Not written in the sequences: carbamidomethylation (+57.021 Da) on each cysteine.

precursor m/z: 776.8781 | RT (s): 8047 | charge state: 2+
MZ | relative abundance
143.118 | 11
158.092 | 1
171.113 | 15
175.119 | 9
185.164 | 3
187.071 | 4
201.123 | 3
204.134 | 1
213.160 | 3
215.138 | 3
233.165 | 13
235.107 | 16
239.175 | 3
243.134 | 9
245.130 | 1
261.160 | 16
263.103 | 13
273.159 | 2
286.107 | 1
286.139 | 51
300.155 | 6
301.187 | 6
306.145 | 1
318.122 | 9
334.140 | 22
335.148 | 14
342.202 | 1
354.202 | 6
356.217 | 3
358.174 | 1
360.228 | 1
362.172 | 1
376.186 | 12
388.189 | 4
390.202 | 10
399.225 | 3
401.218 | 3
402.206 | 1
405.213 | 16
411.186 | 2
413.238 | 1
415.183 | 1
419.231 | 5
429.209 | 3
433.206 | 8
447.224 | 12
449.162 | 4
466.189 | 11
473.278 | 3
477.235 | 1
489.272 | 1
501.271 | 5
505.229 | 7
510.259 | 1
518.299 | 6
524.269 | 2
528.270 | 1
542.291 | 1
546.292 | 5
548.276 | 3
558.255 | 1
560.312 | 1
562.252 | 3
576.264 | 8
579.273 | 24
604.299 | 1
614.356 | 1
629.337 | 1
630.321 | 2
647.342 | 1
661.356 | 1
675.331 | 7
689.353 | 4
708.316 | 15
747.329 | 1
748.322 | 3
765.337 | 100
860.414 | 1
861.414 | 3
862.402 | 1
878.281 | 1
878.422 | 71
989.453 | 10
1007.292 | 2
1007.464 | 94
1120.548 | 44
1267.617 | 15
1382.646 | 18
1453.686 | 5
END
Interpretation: VADFLELGELMCR
Reliability: low
Alternative assignments: VADFIELGELMCR (low)
I/L variants: identical fragment masses.
Observed mass: 1551.742 Da
Marked peaks, taking the likeliest candidate: y1 +R 175.119; y2 +C 335.148; y3 +M 466.189; y4 +L 579.273; y5 +E 708.316; y6 +G 765.337; y7 +L 878.422; y8 +E 1007.464; y9 +L 1120.548; y10 +F 1267.617; y11 +D 1382.646; y12 +A 1453.686; b2 +VA 171.113; b3 +D 286.139; b4 +F 433.206; b5 +L 546.292; b6 +E 675.331; y1-NH3 158.092; y2-NH3 318.122; y3-NH3 449.162; y4-NH3 562.252; y6-H2O 747.329; y7-H2O 860.414; y8-H2O 989.453; a2 143.118; a4 405.213; a5 518.299; a6 647.342; int AD 187.071; int LE-CO 215.138; int FL-CO 233.165; int DF-CO 235.107; int LE 243.134; int LM 245.130; int FL 261.160; int DF 263.103; int ELG 300.155; int ADF 334.140; int LEL 356.217; int DFL 376.186; int FLE 390.202; int LELG 413.238; int ADFL 447.224; int DFLE 505.229

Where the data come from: The digest was prepared with trypsin. Fragmentation mode: HCD.